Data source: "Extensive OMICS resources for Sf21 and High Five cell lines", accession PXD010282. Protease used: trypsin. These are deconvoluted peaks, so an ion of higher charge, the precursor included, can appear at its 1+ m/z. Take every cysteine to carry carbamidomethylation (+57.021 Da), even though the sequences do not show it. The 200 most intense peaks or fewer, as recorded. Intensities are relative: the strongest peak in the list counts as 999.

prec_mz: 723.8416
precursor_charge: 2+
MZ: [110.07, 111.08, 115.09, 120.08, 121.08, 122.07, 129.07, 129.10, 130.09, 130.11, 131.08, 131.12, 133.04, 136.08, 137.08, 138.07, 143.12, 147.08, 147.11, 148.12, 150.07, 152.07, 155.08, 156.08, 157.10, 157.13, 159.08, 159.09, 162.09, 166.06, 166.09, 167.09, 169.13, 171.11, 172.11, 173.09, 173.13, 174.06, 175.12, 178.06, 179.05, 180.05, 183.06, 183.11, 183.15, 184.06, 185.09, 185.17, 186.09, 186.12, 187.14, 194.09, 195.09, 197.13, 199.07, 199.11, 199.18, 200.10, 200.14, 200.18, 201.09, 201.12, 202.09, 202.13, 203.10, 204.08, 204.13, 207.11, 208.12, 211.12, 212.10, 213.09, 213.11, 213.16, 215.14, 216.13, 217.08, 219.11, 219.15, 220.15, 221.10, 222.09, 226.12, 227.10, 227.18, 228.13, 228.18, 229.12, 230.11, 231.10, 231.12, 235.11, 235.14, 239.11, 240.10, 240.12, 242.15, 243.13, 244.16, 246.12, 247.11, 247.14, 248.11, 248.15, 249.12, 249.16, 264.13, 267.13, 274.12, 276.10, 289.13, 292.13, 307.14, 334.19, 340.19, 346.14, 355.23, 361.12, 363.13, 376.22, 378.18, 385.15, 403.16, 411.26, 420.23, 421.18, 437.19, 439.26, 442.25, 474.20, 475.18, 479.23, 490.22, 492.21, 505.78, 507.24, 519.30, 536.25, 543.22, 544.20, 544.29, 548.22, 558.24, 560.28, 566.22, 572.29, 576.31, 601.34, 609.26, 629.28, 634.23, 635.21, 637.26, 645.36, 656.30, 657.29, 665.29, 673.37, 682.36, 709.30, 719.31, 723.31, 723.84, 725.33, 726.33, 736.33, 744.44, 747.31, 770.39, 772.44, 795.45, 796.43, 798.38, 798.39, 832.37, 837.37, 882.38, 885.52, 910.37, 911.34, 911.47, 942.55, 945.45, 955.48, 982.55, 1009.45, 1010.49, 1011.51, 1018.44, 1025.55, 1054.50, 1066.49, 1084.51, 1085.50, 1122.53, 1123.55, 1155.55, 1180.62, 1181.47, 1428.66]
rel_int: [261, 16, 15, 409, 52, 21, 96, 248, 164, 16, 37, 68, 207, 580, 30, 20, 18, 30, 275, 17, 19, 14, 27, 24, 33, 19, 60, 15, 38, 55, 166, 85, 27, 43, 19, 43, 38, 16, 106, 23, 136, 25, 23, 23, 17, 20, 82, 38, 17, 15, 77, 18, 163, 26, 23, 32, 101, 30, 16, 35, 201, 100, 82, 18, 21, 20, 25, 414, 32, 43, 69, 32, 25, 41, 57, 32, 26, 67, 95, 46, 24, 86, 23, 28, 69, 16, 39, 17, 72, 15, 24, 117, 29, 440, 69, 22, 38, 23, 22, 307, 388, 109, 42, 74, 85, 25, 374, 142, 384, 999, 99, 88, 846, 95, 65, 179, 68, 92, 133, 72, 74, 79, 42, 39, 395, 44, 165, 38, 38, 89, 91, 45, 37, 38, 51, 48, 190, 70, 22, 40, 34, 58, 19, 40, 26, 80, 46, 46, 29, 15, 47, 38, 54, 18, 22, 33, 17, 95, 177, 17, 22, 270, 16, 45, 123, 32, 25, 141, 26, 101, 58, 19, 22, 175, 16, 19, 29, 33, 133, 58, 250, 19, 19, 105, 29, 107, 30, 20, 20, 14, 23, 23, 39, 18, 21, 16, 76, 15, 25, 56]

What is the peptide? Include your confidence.
QYAECLYVLCK
ID confidence: high

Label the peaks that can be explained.
307.14 is y2 | 136.08 is Imm-Y | 420.23 is y3 | 274.12 is b2-H2O | 264.13 is a2 | 147.11 is y1 | 129.10 is y1-H2O | 133.04 is Imm-C(cam) | 519.30 is y4 | 346.14 is b3-NH3 | 682.36 is y5 | 437.19 is int(CLY) | 130.09 is y1-NH3 | 747.31 is b6-H2O | 910.37 is b7-H2O | 1009.45 is b8-H2O | 955.48 is y7 | 289.13 is y2-H2O | 361.12 is int(AEC) | 475.18 is b4-NH3 | 474.20 is b4-H2O | 292.13 is b2 | 385.15 is int(ECL-H2O) | 1155.55 is y9 | 376.22 is int(LYV) | 536.25 is int(CLYV) | 795.45 is y6 | 634.23 is b5-H2O | 403.16 is int(ECL) | 1084.51 is y8 | 635.21 is b5-NH3 | 492.21 is b4 | 137.08 is Imm-Y M+1 | 566.22 is int(ECLY) | 1122.53 is b9-H2O | 148.12 is y1 M+1 | 723.84 is precursor++ | 130.11 is y1-H2O M+1

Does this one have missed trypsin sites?
No, none.

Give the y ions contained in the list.
y1, y2, y3, y4, y5, y6, y7, y8 and y9.

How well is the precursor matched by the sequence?
With a calculated m/z of 723.8414, the error comes to +0.2 ppm.